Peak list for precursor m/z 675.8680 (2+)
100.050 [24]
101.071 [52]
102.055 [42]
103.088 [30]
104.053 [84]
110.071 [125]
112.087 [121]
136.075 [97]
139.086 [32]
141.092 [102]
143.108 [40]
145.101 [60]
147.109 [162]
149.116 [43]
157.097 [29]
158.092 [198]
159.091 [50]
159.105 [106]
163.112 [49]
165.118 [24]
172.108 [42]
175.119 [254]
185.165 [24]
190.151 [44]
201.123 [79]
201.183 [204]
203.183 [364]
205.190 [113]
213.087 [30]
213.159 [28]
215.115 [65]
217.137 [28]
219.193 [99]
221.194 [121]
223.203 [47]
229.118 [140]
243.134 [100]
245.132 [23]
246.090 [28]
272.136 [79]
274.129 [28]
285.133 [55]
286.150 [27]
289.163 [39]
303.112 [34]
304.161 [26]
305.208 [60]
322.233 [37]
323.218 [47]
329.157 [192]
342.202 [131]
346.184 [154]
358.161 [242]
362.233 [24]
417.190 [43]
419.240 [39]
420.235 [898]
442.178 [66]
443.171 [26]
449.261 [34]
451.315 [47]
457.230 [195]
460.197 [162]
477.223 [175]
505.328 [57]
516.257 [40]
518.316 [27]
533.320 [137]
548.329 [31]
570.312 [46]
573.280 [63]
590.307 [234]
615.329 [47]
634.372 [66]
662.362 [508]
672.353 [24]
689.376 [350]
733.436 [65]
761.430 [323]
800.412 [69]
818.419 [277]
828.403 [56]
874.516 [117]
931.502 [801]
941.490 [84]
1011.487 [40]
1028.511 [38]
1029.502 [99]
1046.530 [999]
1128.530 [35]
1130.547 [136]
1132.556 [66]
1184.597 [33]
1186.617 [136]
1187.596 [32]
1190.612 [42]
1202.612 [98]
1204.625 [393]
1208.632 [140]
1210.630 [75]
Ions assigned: 175.12 y1; 289.16 y3; 346.18 y4; 477.22 y5; 590.31 y6; 689.38 y7; 818.42 y8; 931.50 y9; 420.24 b1; 533.32 b2; 662.36 b3; 761.43 b4; 874.52 b5; 158.09 y1-NH3; 215.12 y2-NH3; 272.14 y3-NH3; 329.16 y4-NH3; 460.20 y5-NH3; 573.28 y6-NH3; 672.35 y7-NH3; 800.41 y8-H2O; 505.33 a2; 634.37 a3; 733.44 a4; 185.17 int. VI-CO; 201.12 int. EV-CO; 213.16 int. VI; 217.14 int. IM-CO; 229.12 int. EV; 243.13 int. IE; 245.13 int. IM; 246.09 int. MGG; 303.11 int. MGGG; 342.20 int. IEV; 102.06 imm(E); 104.05 imm(M); 112.09 imm(R-NH3)
Likeliest peptide: [+304.2054]-DIEVIMGGGR
Match confidence: 99%
Molecular formula: C50[13C]7H99N16[15N]O18S
Theoretical neutral mass: 1349.7280 Da
Precursor error: -4.8 ppm
Bonds covered: 8 of 9
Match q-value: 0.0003
Observed mass: 1349.721 Da
Residues whose order the peaks leave open: none

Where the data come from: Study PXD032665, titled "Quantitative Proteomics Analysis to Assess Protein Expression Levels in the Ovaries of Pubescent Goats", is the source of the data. The sample was obtained from Capra hircus. Experimental condition: strain: Anhui white goat; material: ovary; itraq mix: prepubertal and pubertal ovaries. Proteins were subjected to digestion with trypsin. Source instrument: Q Exactive HF.